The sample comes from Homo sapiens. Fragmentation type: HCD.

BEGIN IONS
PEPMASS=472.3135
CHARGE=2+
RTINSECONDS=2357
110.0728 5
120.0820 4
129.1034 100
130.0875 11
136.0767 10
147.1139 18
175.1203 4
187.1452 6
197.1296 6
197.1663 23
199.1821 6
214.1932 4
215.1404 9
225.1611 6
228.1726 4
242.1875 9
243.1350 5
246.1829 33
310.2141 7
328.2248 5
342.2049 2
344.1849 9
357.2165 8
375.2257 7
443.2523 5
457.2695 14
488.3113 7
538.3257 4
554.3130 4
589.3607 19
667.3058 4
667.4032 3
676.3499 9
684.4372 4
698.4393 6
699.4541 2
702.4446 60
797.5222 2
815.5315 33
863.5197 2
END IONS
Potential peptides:
1) KILTIEVK (very strong, 99%)
Precursor error: +1.1 ppm | Share of listed intensity explained: 82% | Neutral mass: 942.612 Da | Residues the ladder does not order: none
Fragment assignments: y1-H2O at 129.1034; y1-NH3 at 130.0875; y1 at 147.1139; internal LT-CO at 187.1452; internal LT-H2O at 197.1296; a2 at 214.1932; internal LT at 215.1404; b2-NH3 at 225.1611; y2-H2O at 228.1726; b2 at 242.1875; internal IE at 243.1350; y2 at 246.1829; internal ILT-H2O at 310.2141; internal ILT at 328.2248; internal IEV at 342.2049; internal TIE at 344.1849; y3-H2O at 357.2165; y3 at 375.2257; internal TIEV at 443.2523; internal LTIE at 457.2695; y4 at 488.3113; y5 at 589.3607; y6-H2O at 684.4372; y6 at 702.4446; b7 at 797.5222; y7 at 815.5315